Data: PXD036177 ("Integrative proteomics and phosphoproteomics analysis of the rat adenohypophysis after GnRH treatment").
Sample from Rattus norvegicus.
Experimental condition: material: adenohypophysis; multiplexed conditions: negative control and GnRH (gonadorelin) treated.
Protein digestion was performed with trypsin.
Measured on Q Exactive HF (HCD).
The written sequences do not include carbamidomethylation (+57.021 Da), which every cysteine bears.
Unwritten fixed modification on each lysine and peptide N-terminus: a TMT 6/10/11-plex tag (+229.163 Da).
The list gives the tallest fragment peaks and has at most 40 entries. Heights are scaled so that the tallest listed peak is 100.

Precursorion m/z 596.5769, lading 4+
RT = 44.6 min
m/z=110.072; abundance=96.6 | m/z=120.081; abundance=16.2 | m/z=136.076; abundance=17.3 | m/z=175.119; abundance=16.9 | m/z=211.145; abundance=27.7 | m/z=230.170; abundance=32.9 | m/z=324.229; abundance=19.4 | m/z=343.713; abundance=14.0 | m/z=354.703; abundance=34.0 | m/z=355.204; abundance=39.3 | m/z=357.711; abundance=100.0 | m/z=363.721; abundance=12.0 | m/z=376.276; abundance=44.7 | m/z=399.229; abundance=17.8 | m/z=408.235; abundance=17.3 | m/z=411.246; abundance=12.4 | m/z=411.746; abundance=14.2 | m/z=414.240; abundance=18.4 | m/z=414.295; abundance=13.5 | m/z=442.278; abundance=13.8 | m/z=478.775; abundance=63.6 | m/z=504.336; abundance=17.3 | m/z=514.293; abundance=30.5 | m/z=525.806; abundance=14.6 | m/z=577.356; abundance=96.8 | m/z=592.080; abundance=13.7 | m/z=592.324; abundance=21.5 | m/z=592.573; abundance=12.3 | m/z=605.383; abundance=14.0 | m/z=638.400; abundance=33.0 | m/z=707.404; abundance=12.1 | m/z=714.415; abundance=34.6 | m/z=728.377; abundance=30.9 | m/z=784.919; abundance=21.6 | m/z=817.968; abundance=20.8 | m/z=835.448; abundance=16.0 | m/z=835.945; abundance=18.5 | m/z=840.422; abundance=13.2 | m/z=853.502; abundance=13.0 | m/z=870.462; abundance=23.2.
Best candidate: AIYHTLNLCNIDVTQK, carrying a sodium ion in place of a proton (+21.982 Da) at an undetermined site - strong, 90%
Taxon: Rattus norvegicus
Peak labels:
  110.07 immonium H
  136.08 immonium Y
  230.17 intact tag
  357.71 b4++
  376.28 y1
  399.23 b5-H2O++
  408.24 b5++
  414.30 b2
  504.34 y2
  577.36 b3
  592.08 prec-H2O++++
  592.32 prec-NH3++++
  592.57 prec-NH3++++ 13C
  605.38 y3
  714.42 b4
  728.38 y10++
  784.92 y11++
  835.45 y12++
  835.95 y12++ 13C
  840.42 b12++